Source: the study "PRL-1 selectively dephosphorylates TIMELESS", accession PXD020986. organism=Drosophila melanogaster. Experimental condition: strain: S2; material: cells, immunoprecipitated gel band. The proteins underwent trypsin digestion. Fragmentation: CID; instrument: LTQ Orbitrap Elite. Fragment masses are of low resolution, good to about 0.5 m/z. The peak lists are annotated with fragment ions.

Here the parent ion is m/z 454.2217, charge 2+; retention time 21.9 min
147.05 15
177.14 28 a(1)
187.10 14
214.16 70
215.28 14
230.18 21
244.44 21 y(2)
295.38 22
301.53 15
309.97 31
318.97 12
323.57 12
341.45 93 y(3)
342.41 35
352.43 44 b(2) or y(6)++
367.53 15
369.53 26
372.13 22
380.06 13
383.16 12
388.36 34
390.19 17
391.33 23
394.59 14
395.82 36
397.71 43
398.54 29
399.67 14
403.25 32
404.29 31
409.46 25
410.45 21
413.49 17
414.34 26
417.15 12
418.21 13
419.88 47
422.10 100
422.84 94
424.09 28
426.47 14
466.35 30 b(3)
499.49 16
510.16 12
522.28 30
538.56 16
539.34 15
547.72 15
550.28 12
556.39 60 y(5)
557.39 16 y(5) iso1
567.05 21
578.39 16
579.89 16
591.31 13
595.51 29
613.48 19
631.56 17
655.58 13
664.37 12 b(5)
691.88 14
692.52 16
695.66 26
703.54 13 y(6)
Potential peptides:
- (cam)-FM(ox)NTPPK	0.60
- anything else	0.40
Precursor neutral mass: 906.429 Da